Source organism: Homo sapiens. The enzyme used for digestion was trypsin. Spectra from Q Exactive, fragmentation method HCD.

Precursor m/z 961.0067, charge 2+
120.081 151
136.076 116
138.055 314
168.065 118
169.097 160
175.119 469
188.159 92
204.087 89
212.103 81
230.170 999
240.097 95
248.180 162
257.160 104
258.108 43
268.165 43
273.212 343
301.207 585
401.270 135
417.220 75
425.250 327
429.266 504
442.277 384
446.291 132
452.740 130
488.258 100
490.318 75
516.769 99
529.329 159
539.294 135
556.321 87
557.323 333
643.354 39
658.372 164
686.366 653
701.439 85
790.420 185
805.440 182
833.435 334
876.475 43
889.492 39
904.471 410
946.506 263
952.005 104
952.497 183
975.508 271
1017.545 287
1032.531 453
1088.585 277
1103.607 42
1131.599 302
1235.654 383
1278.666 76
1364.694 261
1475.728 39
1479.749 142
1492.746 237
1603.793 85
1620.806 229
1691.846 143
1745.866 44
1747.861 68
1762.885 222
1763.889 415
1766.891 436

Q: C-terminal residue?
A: R (arginine).

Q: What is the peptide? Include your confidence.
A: [TMT6plex]-AQQEFAAGVFSNPAVR
ID confidence: very high, 99%
Next best: none in contention

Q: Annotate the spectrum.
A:
120.081: immonium F
169.097: internal PA
175.119: y1+
212.103: internal NP
230.170: whole tag
240.097: internal QE-H2O
257.160: y2-NH3+
258.108: internal QE
268.165: internal PAV
273.212: a1+
301.207: b1+
401.270: a2+
425.250: y4-NH3+
429.266: b2+
442.277: y4+
529.329: a3+
539.294: y5-NH3+
556.321: y5+
557.323: b3+
643.354: y6+
658.372: a4+
686.366: b4+
790.420: y7+
805.440: a5+
833.435: b5+
876.475: a6+
889.492: y8+
904.471: b6+
946.506: y9+
952.005: p-H2O++
952.497: p-NH3++
975.508: b7+
1017.545: y10+
1032.531: b8+
1088.585: y11+
1103.607: a9+
1131.599: b9+
1235.654: y12+
1278.666: b10+
1364.694: y13+
1475.728: y14-NH3+
1479.749: b12+
1492.746: y14+
1603.793: y15-NH3+
1620.806: y15+

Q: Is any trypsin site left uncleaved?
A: None present.

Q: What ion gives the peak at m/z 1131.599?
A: Identity of m/z 1131.599: b9+ - the first 9 residues (AQQEFAAGV), charge 1+.

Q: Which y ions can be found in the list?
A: y1, y4, y5, y6, y7, y8, y9, y10, y11, y12, y13, y14 and y15.